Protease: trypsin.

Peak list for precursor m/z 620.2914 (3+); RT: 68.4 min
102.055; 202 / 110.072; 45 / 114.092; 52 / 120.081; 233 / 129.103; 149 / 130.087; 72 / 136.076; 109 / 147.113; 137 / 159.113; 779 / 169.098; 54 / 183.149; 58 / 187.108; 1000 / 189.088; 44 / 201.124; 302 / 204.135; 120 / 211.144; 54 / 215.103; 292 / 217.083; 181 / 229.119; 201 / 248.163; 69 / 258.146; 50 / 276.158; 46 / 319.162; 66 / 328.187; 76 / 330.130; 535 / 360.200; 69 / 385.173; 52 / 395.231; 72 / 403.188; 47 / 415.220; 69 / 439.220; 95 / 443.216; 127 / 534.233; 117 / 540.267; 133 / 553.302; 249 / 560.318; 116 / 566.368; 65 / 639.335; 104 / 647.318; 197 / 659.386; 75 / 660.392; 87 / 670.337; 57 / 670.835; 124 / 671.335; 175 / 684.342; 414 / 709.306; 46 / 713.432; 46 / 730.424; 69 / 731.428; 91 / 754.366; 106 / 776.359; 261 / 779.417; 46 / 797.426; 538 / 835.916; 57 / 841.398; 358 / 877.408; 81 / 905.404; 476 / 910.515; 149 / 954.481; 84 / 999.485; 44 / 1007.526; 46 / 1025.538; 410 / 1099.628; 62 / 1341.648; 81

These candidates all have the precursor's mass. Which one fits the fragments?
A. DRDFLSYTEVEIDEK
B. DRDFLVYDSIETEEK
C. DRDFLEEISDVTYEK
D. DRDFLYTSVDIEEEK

Choice C (DRDFLEEISDVTYEK).

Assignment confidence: 0.90
Marked peaks:
m/z 905.40: b7
m/z 841.40: y7
m/z 776.36: b6
m/z 120.08: immonium F
m/z 102.06: immonium E
m/z 647.32: b5
m/z 129.10: y1-H2O
m/z 147.11: y1
m/z 540.27: y4
m/z 534.23: b4
m/z 136.08: immonium Y
m/z 754.37: y6
m/z 639.34: y5
m/z 439.22: y3
m/z 954.48: y8
m/z 877.41: a7
m/z 130.09: y1-NH3
m/z 415.22: internal-ISDV
m/z 258.15: y2-H2O
m/z 276.16: y2
Looks chimeric with: DVDILMGTFTK/2 at m/z 620.32, with b2 215.10, y2 248.16, b3 330.13, y3 395.23, b4 443.22, y5 553.30, y6 684.34, y7 797.43, y8 910.52, y9 1025.54